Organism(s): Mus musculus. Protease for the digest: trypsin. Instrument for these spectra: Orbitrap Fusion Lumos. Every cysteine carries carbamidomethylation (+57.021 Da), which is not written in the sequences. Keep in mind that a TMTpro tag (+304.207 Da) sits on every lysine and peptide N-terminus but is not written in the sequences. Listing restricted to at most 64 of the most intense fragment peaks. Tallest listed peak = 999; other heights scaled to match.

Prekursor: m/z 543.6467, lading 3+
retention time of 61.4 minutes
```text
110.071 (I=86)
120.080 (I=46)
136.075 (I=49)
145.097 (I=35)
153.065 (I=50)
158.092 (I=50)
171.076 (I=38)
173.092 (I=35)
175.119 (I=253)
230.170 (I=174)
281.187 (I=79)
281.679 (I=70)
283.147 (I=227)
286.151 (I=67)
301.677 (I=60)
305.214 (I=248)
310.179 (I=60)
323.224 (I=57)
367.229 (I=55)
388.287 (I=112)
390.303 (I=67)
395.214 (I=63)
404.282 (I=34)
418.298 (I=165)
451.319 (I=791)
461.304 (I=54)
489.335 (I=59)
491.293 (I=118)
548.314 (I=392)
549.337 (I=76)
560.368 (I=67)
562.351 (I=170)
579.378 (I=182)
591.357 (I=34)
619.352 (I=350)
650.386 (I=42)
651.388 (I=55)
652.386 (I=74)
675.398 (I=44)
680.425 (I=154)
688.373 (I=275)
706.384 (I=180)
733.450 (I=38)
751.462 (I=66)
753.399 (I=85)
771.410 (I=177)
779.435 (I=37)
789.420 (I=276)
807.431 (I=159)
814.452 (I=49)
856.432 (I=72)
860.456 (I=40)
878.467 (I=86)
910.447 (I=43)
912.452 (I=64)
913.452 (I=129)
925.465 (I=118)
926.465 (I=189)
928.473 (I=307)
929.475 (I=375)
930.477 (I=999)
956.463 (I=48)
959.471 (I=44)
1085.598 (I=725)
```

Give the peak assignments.
* 451.319 = y1
* 579.378 = y2
* 680.425 = y3
* 751.462 = y4
* 491.293 = b1
* 548.314 = b2
* 619.352 = b3
* 706.384 = b4
* 807.431 = b5
* 878.467 = b6
* 562.351 = y2-NH3
* 281.679 = y2-NH3^2
* 733.450 = y4-H2O
* 367.229 = y4-H2O^2
* 688.373 = b4-H2O
* 789.420 = b5-H2O
* 860.456 = b6-H2O
* 591.357 = a3
* 779.435 = a5
* 305.214 = intact tag

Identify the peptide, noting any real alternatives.
1. WGASTAATQK (confidence 0.99)

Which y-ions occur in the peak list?
y1, y2, y3 and y4.